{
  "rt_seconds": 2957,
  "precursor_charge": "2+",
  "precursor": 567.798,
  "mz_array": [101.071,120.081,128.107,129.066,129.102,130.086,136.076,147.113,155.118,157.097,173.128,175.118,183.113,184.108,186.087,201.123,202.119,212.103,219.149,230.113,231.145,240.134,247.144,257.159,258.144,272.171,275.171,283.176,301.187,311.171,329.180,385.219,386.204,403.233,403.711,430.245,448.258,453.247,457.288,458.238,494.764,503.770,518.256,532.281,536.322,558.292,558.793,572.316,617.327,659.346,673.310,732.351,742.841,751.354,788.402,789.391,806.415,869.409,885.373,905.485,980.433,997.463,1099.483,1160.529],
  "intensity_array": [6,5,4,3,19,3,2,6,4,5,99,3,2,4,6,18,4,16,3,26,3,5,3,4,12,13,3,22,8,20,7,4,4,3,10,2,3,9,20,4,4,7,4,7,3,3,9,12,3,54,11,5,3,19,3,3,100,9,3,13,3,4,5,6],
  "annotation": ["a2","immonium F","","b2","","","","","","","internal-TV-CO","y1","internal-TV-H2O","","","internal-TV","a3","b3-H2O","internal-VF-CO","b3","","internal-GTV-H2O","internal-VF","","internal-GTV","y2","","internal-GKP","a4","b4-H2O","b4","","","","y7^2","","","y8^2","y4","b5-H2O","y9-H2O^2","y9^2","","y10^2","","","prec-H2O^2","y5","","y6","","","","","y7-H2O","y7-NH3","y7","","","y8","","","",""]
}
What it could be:
- AGTVFSDGKPR (confident, 99%)
PTMs: none
Cleavages seen: 9 of 10
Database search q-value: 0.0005
Observed mass: 1133.581 Da
Termini: one end was not made by the enzyme
Residues the ladder does not order: G8-K9

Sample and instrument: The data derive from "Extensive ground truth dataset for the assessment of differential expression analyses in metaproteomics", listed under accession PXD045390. The digesting enzyme was trypsin. Spectra were recorded on Orbitrap Exploris 480 using HCD fragmentation.